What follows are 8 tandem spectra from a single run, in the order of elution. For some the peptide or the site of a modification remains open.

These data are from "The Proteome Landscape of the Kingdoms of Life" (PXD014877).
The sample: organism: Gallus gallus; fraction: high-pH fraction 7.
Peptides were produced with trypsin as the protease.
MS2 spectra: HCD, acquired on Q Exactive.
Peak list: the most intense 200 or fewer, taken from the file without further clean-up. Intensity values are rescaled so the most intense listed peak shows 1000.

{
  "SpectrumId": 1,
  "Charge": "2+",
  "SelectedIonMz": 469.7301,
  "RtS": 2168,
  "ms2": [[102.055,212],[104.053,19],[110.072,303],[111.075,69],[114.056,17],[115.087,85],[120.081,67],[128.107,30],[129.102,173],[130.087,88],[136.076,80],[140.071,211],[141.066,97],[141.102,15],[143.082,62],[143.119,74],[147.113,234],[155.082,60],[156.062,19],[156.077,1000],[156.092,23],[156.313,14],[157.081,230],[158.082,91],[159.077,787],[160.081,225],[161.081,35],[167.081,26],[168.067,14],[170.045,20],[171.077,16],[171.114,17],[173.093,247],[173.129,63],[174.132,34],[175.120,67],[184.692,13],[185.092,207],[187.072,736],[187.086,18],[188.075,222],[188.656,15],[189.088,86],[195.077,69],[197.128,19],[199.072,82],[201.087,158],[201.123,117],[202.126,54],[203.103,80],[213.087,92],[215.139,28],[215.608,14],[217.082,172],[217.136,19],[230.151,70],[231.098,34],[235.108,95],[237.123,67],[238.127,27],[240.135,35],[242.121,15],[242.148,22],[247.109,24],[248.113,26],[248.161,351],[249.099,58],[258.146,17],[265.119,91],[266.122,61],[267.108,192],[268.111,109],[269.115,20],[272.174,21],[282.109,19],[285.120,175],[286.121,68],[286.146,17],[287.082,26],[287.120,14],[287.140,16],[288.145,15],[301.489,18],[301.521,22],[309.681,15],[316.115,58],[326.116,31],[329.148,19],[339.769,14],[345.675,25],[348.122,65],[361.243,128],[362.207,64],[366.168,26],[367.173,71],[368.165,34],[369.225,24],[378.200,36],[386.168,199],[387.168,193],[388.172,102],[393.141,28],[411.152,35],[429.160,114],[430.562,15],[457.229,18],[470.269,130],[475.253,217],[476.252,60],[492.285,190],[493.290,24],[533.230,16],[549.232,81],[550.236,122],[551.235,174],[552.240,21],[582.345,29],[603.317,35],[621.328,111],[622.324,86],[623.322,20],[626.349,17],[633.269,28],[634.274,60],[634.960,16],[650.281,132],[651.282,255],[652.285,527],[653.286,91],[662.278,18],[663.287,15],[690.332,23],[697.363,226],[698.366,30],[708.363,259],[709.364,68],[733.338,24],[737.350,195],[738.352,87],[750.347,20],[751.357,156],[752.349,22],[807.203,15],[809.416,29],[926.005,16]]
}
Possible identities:
- ETSEMITK | 0.99
Marked peaks:
147.11: y1
248.16: y2
361.24: y3
492.29: y4
621.33: y5
708.36: y6
809.42: y7
231.10: b2
129.10: y1-18
130.09: y1-17
230.15: y2-18
475.25: y4-17
603.32: y5-18
345.68: y6-18^2
213.09: b2-18
429.16: b4-18
102.06: a1
203.10: a2
348.12: int SEM
104.05: immonium M
476.25: y4-17 isotope
493.29: y4 isotope
709.36: y6 isotope

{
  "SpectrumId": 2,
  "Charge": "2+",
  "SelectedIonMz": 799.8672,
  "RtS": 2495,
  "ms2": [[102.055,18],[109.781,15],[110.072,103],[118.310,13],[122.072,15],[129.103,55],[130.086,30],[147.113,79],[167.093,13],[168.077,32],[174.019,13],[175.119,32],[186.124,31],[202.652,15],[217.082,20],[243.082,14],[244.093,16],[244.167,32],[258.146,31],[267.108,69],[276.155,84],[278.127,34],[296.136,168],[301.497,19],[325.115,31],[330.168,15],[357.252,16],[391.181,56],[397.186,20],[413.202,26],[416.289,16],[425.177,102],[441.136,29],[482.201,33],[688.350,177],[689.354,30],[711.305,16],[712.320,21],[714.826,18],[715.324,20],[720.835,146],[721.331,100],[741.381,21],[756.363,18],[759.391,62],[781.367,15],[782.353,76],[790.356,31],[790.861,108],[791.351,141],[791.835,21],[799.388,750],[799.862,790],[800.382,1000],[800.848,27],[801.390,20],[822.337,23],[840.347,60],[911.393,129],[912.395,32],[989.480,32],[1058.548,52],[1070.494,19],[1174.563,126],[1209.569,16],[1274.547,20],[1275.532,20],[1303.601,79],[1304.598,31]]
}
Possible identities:
- SAHEGQTEAPSIDEK | 0.99
Marked peaks:
147.11: y1
276.16: y2
391.18: y3
688.35: y6
759.39: y7
989.48: y9
1174.56: y11
1303.60: y12
720.84: y13^2
756.36: y14^2
296.14: b3
425.18: b4
482.20: b5
711.31: b7
840.35: b8
911.39: b9
129.10: y1-18
130.09: y1-17
258.15: y2-18
741.38: y7-18
712.32: y13-17^2
278.13: b3-18
822.34: b8-18
397.19: a4
790.86: precursor-18^2
791.35: precursor-17^2
267.11: int HE
413.20: int PSID
102.06: immonium E
110.07: immonium H
689.35: y6 isotope
721.33: y13^2 isotope
912.40: b9 isotope
1304.60: y12 isotope

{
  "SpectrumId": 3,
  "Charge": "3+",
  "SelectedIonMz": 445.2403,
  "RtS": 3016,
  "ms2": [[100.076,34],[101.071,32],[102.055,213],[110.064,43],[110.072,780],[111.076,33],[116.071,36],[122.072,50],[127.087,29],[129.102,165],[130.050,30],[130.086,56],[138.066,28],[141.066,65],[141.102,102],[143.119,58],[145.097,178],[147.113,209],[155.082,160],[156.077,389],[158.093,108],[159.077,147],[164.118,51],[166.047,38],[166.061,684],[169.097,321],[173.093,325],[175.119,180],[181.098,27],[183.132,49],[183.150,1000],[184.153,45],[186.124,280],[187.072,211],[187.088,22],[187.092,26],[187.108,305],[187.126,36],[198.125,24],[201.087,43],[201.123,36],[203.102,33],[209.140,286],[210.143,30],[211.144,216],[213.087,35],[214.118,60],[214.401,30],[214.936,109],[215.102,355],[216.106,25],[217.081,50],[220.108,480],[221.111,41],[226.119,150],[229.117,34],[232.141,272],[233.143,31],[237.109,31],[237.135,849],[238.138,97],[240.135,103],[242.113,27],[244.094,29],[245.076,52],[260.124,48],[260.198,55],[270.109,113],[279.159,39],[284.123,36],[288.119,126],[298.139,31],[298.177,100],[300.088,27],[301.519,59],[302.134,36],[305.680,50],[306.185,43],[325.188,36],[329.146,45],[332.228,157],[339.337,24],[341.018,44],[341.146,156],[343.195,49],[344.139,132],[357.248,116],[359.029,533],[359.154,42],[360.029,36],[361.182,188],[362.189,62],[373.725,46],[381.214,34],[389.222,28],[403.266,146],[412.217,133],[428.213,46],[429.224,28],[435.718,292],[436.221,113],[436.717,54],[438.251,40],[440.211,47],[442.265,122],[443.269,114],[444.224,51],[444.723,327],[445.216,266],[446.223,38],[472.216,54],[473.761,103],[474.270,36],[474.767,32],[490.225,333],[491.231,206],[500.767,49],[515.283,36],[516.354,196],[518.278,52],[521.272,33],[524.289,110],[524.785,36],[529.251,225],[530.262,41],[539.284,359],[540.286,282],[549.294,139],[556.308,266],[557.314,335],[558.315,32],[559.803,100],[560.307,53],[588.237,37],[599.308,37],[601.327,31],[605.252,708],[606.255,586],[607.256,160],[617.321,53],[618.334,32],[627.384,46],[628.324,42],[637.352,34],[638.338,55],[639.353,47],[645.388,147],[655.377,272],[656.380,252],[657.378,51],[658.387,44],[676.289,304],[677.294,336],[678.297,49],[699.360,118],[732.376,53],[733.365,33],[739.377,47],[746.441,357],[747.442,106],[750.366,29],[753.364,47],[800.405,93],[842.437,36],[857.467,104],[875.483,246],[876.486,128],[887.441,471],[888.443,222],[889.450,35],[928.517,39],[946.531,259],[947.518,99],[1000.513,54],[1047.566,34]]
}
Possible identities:
- VHPISTAVKGMHG | 0.99
Marked peaks:
344.14: y3
201.09: y4^2
529.25: y5
628.32: y6
699.36: y7
800.41: y8
887.44: y9
1000.51: y10
500.77: y10^2
549.29: y11^2
412.22: y12^3
237.14: b2
110.06: b2-18^2
209.14: a2
110.07: immonium H
111.08: immonium H isotope
210.14: a2 isotope
238.14: b2 isotope
888.44: y9 isotope
889.45: y9 2nd isotope

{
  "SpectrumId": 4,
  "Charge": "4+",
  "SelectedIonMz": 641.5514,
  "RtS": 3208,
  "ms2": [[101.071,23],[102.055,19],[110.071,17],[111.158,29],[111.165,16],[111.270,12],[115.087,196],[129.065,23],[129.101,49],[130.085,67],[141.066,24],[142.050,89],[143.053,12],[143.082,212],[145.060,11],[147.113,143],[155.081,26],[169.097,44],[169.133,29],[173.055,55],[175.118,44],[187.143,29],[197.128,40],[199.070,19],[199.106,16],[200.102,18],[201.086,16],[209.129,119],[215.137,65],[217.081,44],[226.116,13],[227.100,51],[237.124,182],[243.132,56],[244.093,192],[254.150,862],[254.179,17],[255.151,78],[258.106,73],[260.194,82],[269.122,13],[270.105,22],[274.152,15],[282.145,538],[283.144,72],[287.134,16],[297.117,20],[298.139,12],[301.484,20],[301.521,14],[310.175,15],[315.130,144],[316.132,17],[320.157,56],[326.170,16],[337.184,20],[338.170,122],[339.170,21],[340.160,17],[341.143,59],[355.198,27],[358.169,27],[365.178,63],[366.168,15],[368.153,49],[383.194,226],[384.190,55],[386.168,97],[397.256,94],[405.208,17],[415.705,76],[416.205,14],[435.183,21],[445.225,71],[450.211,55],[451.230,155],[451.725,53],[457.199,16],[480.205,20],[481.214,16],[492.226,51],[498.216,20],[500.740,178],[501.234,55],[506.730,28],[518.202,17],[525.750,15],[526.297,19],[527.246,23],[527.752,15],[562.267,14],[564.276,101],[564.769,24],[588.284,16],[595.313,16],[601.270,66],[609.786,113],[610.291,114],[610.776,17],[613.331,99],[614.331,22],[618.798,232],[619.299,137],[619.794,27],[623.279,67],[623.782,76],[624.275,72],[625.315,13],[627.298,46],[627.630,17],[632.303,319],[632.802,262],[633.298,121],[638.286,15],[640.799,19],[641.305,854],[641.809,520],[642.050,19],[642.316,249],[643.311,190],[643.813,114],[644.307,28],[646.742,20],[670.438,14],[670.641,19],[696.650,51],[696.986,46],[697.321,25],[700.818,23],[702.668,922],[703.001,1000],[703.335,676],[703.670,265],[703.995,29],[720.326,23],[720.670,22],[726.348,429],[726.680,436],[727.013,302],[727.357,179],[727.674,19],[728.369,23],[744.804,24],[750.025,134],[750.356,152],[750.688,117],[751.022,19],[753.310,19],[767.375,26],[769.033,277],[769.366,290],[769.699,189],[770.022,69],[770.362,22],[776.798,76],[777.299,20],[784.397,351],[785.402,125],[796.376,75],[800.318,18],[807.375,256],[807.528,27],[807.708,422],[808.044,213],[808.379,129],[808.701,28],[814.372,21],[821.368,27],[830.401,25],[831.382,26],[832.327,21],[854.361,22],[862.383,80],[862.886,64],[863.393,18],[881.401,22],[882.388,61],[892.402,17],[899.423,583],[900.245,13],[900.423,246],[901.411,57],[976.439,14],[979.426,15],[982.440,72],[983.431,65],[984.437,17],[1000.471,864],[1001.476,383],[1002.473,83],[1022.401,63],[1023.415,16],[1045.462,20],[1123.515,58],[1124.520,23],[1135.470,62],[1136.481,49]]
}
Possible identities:
- AADGAAPERPPEDGTPEAPGEESRR via the M+1 peak | 0.99
Marked peaks:
175.12: y1
274.15: y4^2
226.12: y5^3
830.40: y7
415.71: y7^2
451.23: y8^2
564.28: y10^2
643.31: y12^2
700.82: y13^2
627.30: y17^3
702.67: y19^3
726.35: y20^3
750.03: y21^3
769.03: y22^3
807.38: y23^3
143.08: b2
258.11: b3
315.13: b4
386.17: b5
457.20: b6
831.38: b17^2
297.12: b4-18
368.15: b5-18
115.09: a2
287.13: a4
641.31: precursor^4
200.10: int GAA
244.09: int ADG
298.14: int APE
102.06: immonium E
316.13: b4 isotope
416.21: y7^2 isotope
627.63: y17^3 isotope
643.81: y12^2 isotope
703.00: y19^3 isotope
703.34: y19^3 2nd isotope
703.67: y19^3 3rd isotope
726.68: y20^3 isotope
727.01: y20^3 2nd isotope
750.36: y21^3 isotope
750.69: y21^3 2nd isotope
751.02: y21^3 3rd isotope
769.37: y22^3 isotope
769.70: y22^3 2nd isotope
807.71: y23^3 isotope
808.04: y23^3 2nd isotope
808.38: y23^3 3rd isotope

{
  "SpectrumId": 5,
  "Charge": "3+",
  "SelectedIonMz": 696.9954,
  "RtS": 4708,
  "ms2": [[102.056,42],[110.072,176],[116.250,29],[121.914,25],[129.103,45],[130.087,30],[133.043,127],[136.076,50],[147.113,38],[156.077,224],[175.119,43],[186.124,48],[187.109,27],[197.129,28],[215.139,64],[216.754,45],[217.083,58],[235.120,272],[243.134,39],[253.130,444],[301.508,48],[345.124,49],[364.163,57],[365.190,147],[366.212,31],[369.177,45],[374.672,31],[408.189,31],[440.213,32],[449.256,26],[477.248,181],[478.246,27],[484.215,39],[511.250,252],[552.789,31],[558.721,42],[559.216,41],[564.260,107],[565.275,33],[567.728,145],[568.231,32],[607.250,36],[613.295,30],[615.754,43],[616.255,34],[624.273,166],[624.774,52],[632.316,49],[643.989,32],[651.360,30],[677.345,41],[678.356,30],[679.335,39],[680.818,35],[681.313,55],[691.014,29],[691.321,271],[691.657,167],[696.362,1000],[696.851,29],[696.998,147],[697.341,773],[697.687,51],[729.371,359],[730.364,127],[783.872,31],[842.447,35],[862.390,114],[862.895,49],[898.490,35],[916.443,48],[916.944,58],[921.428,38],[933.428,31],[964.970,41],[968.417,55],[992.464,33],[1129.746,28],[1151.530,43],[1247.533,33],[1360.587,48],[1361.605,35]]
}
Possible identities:
- C(+57.02)PSC(+57.02)GSHYK(+57.02)LIPHELPH | 0.50
- C(+57.02)PSC(+57.02)GSH(+57.02)YKLIPHELPH | 0.25
- other | 0.25
Same sequence; the site is what is uncertain.
Marked peaks, taking the likeliest candidate:
156.08: y1
253.13: y2
366.21: y3
632.32: y5
729.37: y6
365.19: y6^2
842.45: y7
916.44: y15^2
964.97: y16^2
345.12: b3
567.73: b9^2
1247.53: b10
624.27: b10^2
680.82: b11^2
862.39: b14^2
235.12: y2-18
477.25: y4-18
558.72: b9-18^2
559.22: b9-17^2
615.75: b10-17^2
133.04: a1
691.32: precursor-17^3
697.00: precursor^3
215.14: int EL-28
243.13: int EL
364.16: int PHE
102.06: immonium E
110.07: immonium H
136.08: immonium Y
568.23: b9^2 isotope
616.26: b10-17^2 isotope
624.77: b10^2 isotope
691.66: precursor-17^3 isotope
862.90: b14^2 isotope
916.94: y15^2 isotope

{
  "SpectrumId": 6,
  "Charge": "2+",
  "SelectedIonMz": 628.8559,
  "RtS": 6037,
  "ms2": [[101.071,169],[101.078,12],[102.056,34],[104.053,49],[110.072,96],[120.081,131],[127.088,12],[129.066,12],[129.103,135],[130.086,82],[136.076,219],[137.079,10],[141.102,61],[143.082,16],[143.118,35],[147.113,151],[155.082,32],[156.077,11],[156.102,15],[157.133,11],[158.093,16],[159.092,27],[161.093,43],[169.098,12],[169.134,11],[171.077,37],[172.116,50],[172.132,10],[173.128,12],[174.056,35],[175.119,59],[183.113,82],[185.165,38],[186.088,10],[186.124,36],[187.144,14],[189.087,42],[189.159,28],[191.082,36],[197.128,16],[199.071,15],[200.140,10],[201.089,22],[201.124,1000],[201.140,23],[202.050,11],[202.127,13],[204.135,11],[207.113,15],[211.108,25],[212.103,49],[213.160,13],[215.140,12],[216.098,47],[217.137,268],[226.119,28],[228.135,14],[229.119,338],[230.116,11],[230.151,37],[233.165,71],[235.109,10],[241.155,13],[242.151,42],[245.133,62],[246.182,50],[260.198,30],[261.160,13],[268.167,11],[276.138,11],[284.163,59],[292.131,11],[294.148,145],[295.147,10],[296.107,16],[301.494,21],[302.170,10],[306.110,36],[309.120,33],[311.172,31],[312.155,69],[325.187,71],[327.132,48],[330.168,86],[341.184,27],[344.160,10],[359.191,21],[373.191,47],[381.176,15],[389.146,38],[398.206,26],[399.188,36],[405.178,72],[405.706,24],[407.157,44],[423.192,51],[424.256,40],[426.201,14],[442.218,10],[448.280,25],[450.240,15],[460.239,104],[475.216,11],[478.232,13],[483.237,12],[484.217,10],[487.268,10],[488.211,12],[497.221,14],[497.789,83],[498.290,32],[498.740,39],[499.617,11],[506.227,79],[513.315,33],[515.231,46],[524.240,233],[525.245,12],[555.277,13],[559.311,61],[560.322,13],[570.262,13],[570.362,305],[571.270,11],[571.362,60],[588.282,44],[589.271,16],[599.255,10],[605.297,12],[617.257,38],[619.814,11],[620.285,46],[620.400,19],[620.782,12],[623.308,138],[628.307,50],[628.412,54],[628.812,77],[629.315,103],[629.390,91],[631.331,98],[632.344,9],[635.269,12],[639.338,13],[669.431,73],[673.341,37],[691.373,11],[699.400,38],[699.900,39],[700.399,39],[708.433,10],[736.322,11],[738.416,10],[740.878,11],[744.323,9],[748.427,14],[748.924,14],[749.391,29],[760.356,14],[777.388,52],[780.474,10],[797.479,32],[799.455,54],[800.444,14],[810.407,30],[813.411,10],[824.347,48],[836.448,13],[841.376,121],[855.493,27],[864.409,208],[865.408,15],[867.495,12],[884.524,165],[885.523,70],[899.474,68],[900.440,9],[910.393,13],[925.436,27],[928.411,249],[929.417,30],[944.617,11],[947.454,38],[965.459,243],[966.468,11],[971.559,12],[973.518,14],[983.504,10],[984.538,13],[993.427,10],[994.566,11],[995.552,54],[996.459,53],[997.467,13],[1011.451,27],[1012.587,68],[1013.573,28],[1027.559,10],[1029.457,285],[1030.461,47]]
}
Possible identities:
- MLQSQVPNIVK | 0.99
Marked peaks:
147.11: y1
246.18: y2
570.36: y5
669.43: y6
884.52: y8
1012.59: y9
245.13: b2
373.19: b3
588.28: b5
129.10: y1-18
130.09: y1-17
867.50: y8-17
994.57: y9-18
995.55: y9-17
497.79: y9-18^2
442.22: b4-18
217.14: a2
101.07: immonium Q
104.05: immonium M
498.29: y9-18^2 isotope
571.36: y5 isotope
885.52: y8 isotope

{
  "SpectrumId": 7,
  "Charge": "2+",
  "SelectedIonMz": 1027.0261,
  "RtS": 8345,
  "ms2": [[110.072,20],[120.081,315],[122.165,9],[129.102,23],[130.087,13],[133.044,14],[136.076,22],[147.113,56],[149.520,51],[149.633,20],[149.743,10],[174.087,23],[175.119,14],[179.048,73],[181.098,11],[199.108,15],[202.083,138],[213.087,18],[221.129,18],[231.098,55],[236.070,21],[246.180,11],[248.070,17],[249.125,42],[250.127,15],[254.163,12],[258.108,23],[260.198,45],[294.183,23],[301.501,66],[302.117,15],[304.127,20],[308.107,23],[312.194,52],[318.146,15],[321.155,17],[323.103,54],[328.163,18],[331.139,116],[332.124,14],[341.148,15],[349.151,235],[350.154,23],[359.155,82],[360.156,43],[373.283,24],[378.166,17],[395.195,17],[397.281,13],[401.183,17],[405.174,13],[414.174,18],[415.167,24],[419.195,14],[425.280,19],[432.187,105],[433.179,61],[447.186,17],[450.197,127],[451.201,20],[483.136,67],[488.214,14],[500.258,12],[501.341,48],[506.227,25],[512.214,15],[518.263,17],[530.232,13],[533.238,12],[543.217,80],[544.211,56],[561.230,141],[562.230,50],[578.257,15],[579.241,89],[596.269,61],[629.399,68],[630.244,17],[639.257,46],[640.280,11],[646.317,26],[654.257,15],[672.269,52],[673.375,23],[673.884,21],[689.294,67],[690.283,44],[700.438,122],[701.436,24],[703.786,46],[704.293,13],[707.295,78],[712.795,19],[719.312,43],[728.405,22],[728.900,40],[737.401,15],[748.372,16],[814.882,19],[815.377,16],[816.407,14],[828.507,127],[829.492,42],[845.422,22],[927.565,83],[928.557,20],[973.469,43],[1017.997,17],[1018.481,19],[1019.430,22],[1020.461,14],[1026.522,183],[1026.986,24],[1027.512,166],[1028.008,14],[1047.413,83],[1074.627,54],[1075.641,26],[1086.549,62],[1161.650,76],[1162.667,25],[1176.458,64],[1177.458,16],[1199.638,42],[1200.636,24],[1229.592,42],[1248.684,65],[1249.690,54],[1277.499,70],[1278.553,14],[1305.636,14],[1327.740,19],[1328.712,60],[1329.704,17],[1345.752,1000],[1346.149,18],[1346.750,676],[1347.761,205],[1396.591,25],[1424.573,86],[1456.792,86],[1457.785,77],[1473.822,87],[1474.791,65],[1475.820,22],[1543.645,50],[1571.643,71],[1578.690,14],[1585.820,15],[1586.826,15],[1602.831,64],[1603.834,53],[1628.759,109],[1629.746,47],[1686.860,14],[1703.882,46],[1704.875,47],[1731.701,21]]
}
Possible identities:
- NSFTEQPSSFVQAQQIIK via the M+1 peak | 0.99
Marked peaks:
147.11: y1
260.20: y2
373.28: y3
501.34: y4
629.40: y5
700.44: y6
828.51: y7
927.57: y8
1074.63: y9
1161.65: y10
1248.68: y11
1345.75: y12
673.38: y12^2
1473.82: y13
737.40: y13^2
1602.83: y14
1703.88: y15
202.08: b2
349.15: b3
450.20: b4
579.24: b5
707.30: b6
129.10: y1-18
130.09: y1-17
1327.74: y12-18
1328.71: y12-17
1456.79: y13-17
728.41: y13-18^2
728.90: y13-17^2
1585.82: y14-17
1686.86: y15-17
331.14: b3-18
332.12: b3-17
432.19: b4-18
433.18: b4-17
561.23: b5-18
689.29: b6-18
690.28: b6-17
174.09: a2
321.16: a3
1018.00: precursor-17^2
1026.52: precursor^2
213.09: int TE-18
221.13: int FT-28
231.10: int TE
249.13: int FT
258.11: int EQ
328.16: int QAQ
341.15: int TEQ-18
359.16: int TEQ
360.16: int FTE-18
378.17: int FTE
419.20: int PSSF
506.23: int FTEQ
518.26: int PSSFV
646.32: int PSSFVQ
120.08: immonium F
250.13: int FT isotope
350.15: b3 isotope
451.20: b4 isotope
562.23: b5-18 isotope
701.44: y6 isotope
1249.69: y11 isotope
1329.70: y12-17 isotope
1346.75: y12 isotope
1347.76: y12 2nd isotope
1457.79: y13-17 isotope
1586.83: y14-17 isotope
1603.83: y14 isotope
1704.88: y15 isotope

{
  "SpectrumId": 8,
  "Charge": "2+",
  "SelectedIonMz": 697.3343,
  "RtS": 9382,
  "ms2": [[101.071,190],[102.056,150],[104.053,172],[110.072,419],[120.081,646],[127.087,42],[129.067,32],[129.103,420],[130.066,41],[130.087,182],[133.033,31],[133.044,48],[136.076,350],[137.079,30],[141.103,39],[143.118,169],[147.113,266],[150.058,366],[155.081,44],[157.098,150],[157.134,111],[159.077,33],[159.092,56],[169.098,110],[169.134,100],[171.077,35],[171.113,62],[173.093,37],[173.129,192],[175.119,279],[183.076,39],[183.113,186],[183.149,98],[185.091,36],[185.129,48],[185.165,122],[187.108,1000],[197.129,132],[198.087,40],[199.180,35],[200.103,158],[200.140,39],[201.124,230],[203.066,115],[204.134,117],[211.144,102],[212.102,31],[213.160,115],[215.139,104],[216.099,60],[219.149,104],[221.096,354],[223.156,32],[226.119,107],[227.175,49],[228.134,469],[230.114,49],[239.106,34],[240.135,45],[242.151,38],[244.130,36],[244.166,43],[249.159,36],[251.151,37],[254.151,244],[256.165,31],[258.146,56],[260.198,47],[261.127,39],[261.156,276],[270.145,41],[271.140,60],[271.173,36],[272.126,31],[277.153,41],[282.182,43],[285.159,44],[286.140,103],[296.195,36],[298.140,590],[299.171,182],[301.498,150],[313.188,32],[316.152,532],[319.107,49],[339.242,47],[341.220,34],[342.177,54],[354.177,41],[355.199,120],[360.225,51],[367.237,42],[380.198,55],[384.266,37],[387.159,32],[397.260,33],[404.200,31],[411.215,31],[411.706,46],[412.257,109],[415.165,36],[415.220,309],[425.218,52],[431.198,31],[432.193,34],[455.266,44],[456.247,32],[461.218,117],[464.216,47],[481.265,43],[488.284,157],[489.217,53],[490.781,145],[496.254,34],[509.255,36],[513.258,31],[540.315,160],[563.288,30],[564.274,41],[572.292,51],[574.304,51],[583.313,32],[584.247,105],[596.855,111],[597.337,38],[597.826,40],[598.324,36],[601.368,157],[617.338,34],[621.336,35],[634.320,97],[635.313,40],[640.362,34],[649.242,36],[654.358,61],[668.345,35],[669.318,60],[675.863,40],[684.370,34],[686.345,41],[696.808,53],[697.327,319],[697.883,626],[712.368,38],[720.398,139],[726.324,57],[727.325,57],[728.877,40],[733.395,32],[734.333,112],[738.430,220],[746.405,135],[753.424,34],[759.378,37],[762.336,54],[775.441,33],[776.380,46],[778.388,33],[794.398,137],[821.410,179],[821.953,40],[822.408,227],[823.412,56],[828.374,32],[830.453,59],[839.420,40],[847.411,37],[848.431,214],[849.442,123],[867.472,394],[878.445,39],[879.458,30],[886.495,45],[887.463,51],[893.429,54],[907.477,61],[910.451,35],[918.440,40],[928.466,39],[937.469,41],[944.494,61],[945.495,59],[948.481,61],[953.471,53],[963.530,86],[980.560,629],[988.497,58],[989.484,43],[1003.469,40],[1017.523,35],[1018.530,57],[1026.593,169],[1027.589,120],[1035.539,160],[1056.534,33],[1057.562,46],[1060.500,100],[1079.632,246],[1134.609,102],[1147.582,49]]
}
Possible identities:
- GVAALC(+57.02)IGGGM(+15.99)GIAM | 0.85
- other | 0.15
Marked peaks:
150.06: y1
221.10: y2
157.10: b2
228.13: b3
299.17: b4
412.26: b5
572.29: b6
1003.47: b11
1060.50: b12
129.10: a2
200.14: a3
104.05: immonium M
133.04: immonium C(cam)